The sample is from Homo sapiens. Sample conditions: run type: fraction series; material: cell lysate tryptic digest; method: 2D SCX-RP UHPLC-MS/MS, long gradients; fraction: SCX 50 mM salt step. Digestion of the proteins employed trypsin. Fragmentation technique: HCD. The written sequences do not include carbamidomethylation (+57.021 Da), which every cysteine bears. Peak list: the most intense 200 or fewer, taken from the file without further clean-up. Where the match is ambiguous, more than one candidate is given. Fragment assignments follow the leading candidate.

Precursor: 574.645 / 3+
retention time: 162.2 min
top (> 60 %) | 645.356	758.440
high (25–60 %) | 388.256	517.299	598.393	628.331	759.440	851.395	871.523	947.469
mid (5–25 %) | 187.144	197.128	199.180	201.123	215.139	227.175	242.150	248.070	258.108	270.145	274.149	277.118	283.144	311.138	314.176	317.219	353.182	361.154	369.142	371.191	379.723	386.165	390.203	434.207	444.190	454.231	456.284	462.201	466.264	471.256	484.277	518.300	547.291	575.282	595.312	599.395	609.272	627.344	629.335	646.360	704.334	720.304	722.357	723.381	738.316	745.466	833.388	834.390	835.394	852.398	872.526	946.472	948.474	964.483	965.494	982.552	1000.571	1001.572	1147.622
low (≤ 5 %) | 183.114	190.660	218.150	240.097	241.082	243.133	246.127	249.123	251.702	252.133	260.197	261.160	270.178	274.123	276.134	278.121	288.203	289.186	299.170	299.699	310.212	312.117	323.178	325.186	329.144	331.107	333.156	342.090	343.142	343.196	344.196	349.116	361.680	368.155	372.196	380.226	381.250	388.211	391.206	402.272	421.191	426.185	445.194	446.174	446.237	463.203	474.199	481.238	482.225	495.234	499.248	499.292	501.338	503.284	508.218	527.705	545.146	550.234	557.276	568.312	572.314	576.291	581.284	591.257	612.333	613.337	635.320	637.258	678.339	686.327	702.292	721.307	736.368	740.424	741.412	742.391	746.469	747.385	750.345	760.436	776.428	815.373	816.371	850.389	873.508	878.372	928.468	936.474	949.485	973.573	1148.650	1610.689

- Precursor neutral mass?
  1720.913 Da. Working: subtract the proton mass 1.00728 from the m/z, then multiply by 3.

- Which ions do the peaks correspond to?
  y2 260.197; y3 317.219; y4 388.256; y5 517.299; y6 645.356; y6^2 323.178; y7 758.440; y7^2 379.723; y8 871.523; y9 1000.571; b2 215.139; b4 462.201; b6 722.357; b7 851.395; b8 964.483; y5-H2O 499.292; y6-H2O 627.344; y6-NH3 628.331; y6-H2O^2 314.176; y7-H2O 740.424; y7-NH3 741.412; y9-H2O 982.552; b2-H2O 197.128; b4-H2O 444.190; b5-H2O 557.276; b7-H2O 833.388; b8-H2O 946.472; a2 187.144; a4 434.207; int. LL-CO 199.180; int. LL 227.175; int. QE-H2O 240.097; int. LQ 242.150; int. Q[+0.9840]L 243.133; int. CI-CO 246.127; int. SC 248.070; int. FQ[+0.9840]-CO 249.123; int. QE 258.108; int. IF 261.160; int. CI 274.123; int. FQ[+0.9840] 277.118; int. QEA 329.144; int. TSC-H2O 331.107; int. SCI-H2O 343.142; int. TSC 349.116; int. LQE-H2O 353.182; int. SCI 361.154; int. LQE 371.191; int. QEAG 386.165; int. IFQ[+0.9840] 390.203; int. CIF 421.191; int. Q[+0.9840]LLQ 484.277; int. IFQ[+0.9840]L 503.284; int. CIFQ[+0.9840] 550.234; int. FQ[+0.9840] iso1 278.121; int. LQE iso1 372.196; y7^2 iso1 380.226; int. IFQ[+0.9840] iso1 391.206; b4-H2O iso1 445.194; b4 iso1 463.203; y5 iso1 518.300; y6-NH3 iso1 629.335; y6 iso1 646.360; y7 iso1 759.440; b7-H2O iso1 834.390; b7-H2O iso2 835.394; b7 iso1 852.398; y8 iso1 872.526; b8 iso1 965.494; y9 iso1 1001.572

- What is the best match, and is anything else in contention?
  ITSCIFQ[+0.9840]LLQEAGIK [99%]

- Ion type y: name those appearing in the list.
  y2, y3, y4, y5, y6, y7, y8 and y9.

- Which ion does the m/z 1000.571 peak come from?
  m/z 1000.571 is due to y9, that is, the last 9 residues (QLLQEAGIK), charge 1+.

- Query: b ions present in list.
  b2, b4, b6, b7 and b8.